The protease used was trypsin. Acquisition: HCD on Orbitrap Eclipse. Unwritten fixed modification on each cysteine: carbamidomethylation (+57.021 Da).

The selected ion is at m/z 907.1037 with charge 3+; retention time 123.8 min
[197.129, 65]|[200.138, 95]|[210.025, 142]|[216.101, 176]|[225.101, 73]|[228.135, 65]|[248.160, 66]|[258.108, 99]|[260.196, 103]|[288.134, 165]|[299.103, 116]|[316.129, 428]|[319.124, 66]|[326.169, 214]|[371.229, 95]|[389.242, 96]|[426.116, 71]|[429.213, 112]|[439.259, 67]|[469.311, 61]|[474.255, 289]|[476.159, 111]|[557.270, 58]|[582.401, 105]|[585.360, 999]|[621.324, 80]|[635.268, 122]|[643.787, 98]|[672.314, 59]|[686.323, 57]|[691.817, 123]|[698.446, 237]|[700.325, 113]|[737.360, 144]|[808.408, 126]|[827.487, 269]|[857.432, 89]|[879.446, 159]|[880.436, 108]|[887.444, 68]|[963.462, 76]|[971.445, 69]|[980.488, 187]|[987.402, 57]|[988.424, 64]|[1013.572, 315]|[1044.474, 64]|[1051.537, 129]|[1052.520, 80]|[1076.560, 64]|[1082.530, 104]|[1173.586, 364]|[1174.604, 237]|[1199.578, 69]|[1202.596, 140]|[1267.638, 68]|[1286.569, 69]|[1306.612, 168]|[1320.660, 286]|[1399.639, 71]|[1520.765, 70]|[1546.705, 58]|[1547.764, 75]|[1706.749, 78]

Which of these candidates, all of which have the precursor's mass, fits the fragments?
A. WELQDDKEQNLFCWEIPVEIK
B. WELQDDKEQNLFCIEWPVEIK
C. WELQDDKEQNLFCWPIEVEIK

Choice A, WELQDDKEQNLFCWEIPVEIK.

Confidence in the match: 99%
Peak assignments: 260.196 [y2 +IK] | 389.242 [y3 +E] | 585.360 [y5 +PV] | 698.446 [y6 +I] | 827.487 [y7 +E] | 1013.572 [y8 +W] | 1173.586 [y9 +C] | 1320.660 [y10 +F] | 1547.764 [y12 +NL] | 1202.596 [y19^2] | 316.129 [b2 +WE] | 429.213 [b3 +L] | 557.270 [b4 +Q] | 1044.474 [b8] | 1286.569 [b10 +QN] | 643.787 [b10^2] | 1399.639 [b11 +L] | 700.325 [b11^2] | 1546.705 [b12 +F] | 1706.749 [b13 +C] | 371.229 [y3-18] | 635.268 [b10-17^2] | 691.817 [b11-17^2] | 288.134 [a2] | 197.129 [int(PV)] | 200.138 [int(NL-28)] | 228.135 [int(NL)] | 258.108 [int(EQ)] | 326.169 [int(PVE)] | 476.159 [int(CWE)]
Probable co-eluting peptide: IKNIIPFDQMTIDDLNEVFPETK [z=3] - 248.160 [y2] | 469.311 [b4] | 474.255 [y4] | 621.324 [y5] | 1076.560 [y9] | 1306.612 [y11]